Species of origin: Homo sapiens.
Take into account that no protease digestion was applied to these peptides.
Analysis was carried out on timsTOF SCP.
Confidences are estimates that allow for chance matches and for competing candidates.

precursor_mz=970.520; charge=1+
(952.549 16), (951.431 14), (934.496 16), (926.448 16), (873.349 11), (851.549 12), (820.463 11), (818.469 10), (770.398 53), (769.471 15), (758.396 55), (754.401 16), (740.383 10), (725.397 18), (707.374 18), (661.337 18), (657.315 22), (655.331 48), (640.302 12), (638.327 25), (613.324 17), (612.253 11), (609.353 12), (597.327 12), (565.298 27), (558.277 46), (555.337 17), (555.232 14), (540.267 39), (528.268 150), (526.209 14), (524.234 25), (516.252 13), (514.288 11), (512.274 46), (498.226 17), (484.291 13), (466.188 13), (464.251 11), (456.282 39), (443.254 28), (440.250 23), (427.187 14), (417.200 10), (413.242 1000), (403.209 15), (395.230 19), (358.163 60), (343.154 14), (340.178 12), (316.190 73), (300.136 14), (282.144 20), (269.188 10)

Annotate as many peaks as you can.
- 316.190: y3+
- 413.242: y4+
- 528.268: y5+
- 657.315: y6+
- 770.398: y7+
- 443.254: b4+
- 558.277: b5+
- 655.331: b6+
- 395.230: y4-H2O+
- 540.267: b5-H2O+
- 282.144: int(PPS)
- 358.163: int(LED)

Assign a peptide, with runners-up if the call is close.
  SILEDPPSI	0.99

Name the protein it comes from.
Integrator complex subunit 13 (INTS13, Q9NVM9), residues 394 to 402.

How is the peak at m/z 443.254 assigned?
It is b4+ at m/z 443.254: the first 4 residues (SILE), charge 1+.